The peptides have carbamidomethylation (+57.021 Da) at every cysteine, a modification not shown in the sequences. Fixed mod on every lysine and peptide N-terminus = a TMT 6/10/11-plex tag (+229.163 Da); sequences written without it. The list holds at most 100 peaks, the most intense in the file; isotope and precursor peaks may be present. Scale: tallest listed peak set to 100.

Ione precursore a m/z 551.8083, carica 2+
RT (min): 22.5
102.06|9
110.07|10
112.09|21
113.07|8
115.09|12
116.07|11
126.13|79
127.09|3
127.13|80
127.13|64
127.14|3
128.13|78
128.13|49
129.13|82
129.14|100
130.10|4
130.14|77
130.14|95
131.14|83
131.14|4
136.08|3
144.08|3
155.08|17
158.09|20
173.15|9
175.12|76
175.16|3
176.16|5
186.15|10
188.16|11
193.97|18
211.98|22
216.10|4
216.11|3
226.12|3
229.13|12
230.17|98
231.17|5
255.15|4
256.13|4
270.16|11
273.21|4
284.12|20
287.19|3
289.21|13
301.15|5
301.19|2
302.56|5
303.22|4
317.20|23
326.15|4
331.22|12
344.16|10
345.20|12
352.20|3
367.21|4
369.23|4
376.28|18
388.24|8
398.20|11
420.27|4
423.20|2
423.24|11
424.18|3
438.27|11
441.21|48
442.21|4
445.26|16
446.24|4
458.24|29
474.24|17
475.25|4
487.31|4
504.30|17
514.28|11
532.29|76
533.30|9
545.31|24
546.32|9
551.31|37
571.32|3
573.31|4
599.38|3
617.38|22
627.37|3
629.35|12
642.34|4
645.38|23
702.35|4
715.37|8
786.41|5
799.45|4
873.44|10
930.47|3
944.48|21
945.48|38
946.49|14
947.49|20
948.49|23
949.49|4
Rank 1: SAGSIPGER
Certainty: almost certain
Modifications: only the fixed ones
Intensity explained: 71%
Bonds covered: 7 of 8
Measured neutral mass: 1101.602 Da
Matched peaks:
  102.06 Imm-E
  112.09 Imm-R-NH3
  126.13 reporter ion
  127.13 reporter ion
  127.13 reporter ion
  127.14 reporter ion
  128.13 reporter ion
  128.13 reporter ion
  129.13 reporter ion
  129.14 reporter ion
  130.14 reporter ion
  130.14 reporter ion
  131.14 reporter ion
  131.14 reporter ion
  158.09 y1-NH3
  175.12 y1
  216.10 int AGS
  230.17 tag ion
  231.17 tag ion isotope
  284.12 int PGE
  289.21 a1
  317.20 b1
  344.16 y3-NH3
  388.24 b2
  441.21 y4-NH3
  442.21 y4-NH3 isotope
  445.26 b3
  458.24 y4
  504.30 a4
  514.28 b4-H2O
  532.29 b4
  533.30 b4 isotope
  571.32 y5
  617.38 a5
  627.37 b5-H2O
  645.38 b5
  715.37 y7
  786.41 y8
  799.45 b7

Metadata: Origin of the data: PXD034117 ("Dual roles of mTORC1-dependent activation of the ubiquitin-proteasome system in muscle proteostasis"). Derived from Mus musculus. The sample: material: skeletal muscle. enzyme=trypsin. Source instrument: Q Exactive HF.